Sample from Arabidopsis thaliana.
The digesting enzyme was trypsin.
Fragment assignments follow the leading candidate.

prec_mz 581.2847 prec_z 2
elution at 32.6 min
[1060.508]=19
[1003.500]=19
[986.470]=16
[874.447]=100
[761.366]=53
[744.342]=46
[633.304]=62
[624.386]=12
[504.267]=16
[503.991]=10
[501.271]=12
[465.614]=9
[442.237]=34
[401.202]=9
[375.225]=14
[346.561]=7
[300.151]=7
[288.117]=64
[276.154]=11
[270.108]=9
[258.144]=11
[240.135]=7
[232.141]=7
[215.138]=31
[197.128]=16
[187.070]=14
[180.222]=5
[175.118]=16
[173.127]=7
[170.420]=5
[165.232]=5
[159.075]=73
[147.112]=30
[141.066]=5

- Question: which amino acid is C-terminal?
  It is lysine (K).

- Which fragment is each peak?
  b2-H2O (141.07), y1 (147.11), b2 (159.08), int GE (187.07), y2-H2O (258.14), b3-H2O (270.11), y2 (276.15), b3 (288.12), y3 (375.23), b4 (401.20), y4 (504.27), y5 (633.30), y6-NH3 (744.34), y6 (761.37), y7 (874.45), y8-NH3 (986.47), y8 (1003.50), y9 (1060.51)

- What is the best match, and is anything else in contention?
  * TGELQEEVEK (99%)

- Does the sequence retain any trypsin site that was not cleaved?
  Count: 0.

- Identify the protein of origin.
  Monothiol glutaredoxin-S14, chloroplastic (GRXS14, Q84Y95), residues 160 to 169 (other genes whose proteins hold it: 2).